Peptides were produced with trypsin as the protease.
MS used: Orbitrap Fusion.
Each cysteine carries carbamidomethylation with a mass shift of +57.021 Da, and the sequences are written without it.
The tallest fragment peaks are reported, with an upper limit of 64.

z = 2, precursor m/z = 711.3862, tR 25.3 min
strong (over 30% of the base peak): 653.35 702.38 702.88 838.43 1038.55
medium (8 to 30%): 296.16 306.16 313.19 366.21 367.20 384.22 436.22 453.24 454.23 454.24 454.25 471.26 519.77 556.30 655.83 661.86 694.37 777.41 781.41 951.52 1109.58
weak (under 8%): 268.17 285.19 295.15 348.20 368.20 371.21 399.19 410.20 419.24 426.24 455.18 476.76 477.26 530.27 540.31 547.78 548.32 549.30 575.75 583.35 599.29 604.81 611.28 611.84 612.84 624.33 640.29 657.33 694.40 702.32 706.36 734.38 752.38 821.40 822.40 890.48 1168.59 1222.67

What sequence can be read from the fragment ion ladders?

Precursor (2+) at m/z 711.3862: neutral mass 1420.758 Da.

y series read C-terminus first; origin at water plus a proton (19.018):
y2 306.16: +287.14 = a gap that may be M + R, or T + W (this step gives no order)
y3 419.24: +113.08 = L/I
y4 556.30: +137.06 = H
y5 653.35: +97.05 = P
y6 781.41: +128.06 = Q
y7 838.43: +57.02 = G
y8 951.52: +113.09 = L/I
y9 1038.55: +87.03 = S
y10 1109.58: +71.03 = A
y11 1222.67: +113.09 = L/I
Gap between the last y ion and the whole peptide (MH+): 199.10 = a gap that may be A + Q (this step gives no order)

b ladder, starting at 1.007 for a proton, read from the N-terminus:
b? 313.19: +312.18 = a gap consistent with R + R
b? 384.22: +71.03 = A
b? 471.26: +87.04 = S

These singly charged ions give only part of the sequence: <gap 199.10>LASLGQPHL<gap 287.14>. L is written for L/I.

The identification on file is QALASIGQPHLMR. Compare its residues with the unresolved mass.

The gap of 199.10 is QA, calculated 199.096.
The gap of 287.14 is MR, calculated 287.142.
Its calculated mass is 1420.761 Da, and the precursor gives 1420.758.

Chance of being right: 0.99
Assignments: y2+ 306.16, y3+ 419.24, y4+ 556.30, y5+ 653.35, y6+ 781.41, y7+ 838.43, y8+ 951.52, y9+ 1038.55, y9++ 519.77, y10+ 1109.58, y11+ 1222.67, y11++ 611.84, b3+ 313.19, b4+ 384.22, b5+ 471.26, b12++ 624.33, y7-NH3+ 821.40, b3-NH3+ 296.16, b4-H2O+ 366.21, b4-NH3+ 367.20, b5-H2O+ 453.24, b5-NH3+ 454.23, b8-NH3+ 752.38, a3+ 285.19, parent-H2O++ 702.38, parent-NH3++ 702.88